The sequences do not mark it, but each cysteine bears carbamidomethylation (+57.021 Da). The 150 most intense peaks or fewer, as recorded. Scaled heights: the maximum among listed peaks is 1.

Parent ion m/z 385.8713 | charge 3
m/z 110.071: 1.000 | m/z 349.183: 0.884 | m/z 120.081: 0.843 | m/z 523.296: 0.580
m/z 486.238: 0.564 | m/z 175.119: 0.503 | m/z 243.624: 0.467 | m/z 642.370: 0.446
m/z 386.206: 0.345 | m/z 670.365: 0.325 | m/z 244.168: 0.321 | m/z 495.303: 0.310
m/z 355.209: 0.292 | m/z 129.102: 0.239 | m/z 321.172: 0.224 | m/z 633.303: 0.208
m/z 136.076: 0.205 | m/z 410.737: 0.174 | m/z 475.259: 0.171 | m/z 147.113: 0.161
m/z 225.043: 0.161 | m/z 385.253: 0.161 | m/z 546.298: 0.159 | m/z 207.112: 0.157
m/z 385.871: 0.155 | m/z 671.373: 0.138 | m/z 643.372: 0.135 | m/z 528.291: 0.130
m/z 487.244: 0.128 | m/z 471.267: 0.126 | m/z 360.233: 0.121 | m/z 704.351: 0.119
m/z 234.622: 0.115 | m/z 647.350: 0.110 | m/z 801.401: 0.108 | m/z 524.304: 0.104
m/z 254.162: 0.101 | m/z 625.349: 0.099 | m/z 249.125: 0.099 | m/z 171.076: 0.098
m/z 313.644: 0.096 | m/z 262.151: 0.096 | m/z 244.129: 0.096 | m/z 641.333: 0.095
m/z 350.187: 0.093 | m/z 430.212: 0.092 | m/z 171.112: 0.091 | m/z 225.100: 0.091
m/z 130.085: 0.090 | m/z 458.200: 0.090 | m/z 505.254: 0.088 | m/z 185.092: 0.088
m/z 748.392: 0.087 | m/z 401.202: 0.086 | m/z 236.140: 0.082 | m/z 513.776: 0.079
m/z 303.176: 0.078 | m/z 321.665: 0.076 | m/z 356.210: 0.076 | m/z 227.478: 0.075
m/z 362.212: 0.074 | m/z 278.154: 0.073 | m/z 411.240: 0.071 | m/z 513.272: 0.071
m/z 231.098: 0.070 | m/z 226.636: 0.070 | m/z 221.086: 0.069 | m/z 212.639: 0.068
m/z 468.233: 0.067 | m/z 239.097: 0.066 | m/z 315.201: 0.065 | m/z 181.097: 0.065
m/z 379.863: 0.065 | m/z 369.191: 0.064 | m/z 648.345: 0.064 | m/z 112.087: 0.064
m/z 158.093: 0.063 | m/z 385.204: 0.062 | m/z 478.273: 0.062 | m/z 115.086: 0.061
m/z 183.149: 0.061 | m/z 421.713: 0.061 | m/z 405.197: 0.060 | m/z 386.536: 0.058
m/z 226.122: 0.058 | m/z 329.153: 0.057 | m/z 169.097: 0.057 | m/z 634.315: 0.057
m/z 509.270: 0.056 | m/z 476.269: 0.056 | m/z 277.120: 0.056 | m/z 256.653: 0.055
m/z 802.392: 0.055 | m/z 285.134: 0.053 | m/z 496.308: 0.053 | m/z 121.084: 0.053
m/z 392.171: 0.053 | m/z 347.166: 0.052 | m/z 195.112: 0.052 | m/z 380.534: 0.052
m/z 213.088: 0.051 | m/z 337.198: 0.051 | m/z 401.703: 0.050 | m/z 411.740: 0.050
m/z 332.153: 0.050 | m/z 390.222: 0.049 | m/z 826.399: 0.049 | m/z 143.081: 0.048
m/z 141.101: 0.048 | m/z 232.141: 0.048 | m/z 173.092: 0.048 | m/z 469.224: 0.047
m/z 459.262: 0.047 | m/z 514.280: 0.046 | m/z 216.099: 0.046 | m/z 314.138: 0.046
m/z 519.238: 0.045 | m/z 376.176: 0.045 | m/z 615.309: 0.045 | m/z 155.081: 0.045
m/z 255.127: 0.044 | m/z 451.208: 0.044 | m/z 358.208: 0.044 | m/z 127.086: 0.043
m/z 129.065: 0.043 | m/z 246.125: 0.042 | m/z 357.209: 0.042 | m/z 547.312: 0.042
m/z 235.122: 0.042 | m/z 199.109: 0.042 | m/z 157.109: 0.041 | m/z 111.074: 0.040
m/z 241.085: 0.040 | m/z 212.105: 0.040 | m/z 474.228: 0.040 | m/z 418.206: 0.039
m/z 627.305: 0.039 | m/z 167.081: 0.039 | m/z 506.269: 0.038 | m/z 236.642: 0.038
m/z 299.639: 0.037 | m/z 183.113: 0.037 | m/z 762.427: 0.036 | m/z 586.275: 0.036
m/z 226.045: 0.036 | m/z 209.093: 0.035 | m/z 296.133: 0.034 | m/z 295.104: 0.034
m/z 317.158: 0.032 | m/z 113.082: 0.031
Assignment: RPTPAFHSSR, probability 0.99
Modifications: none; Elemental formula: C50H78N18O14; Theoretical neutral mass: 1154.5945 Da; Explained intensity: 54%; Cleavages seen: 8 of 9; Protein: Microtubule actin crosslinking factor 1 (MACF1, A0AAA9T0L5); Species: Bos taurus
Fragment annotation:
110.071 → Imm-H
349.183 → y3
120.081 → Imm-F
523.296 → b5
486.238 → y4
175.119 → y1
243.624 → y4²⁺
642.370 → a6
670.365 → b6
495.303 → a5
355.209 → b3
633.303 → y5
385.871 → precursor³⁺
671.373 → b6 13C
643.372 → a6 13C
487.244 → y4 13C
704.351 → y6
234.622 → y4-H2O²⁺
801.401 → y7
524.304 → b5 13C
254.162 → b2
262.151 → y2
244.129 → y4²⁺ 13C
350.187 → y3 13C
171.112 → int(PT-CO)
225.100 → int(HS)
401.202 → y7²⁺
356.210 → b3 13C
226.636 → b4²⁺
468.233 → y4-H2O
181.097 → int(PT-H2O)
379.863 → precursor-H2O³⁺
112.087 → Imm-R-NH3
158.093 → y1-NH3
169.097 → int(PA)
285.134 → int(FH)
496.308 → a5 13C
121.084 → Imm-F 13C
337.198 → b3-H2O
401.703 → y7²⁺ 13C
332.153 → y3-NH3
141.101 → int(PA-CO)
469.224 → y4-NH3
615.309 → y5-H2O
235.122 → y4-H2O²⁺ 13C
199.109 → int(PT)
157.109 → y1-H2O
111.074 → Imm-H 13C
506.269 → b5-NH3
317.158 → y5²⁺

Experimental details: The origin of the sample is Bos taurus. The study follows how the rumen epithelium of dairy calves changes in protein make-up from birth to after weaning. Male Holstein calves were sampled at day 0, 30, 60 and 90 of age, five per age. Their rumen epithelium was profiled by label-free shotgun proteomics. Sample conditions: strain: Holstein; material: rumen epithelium. Digested with trypsin. The fragmentation method was HCD, and the measurements were made on Q Exactive HF.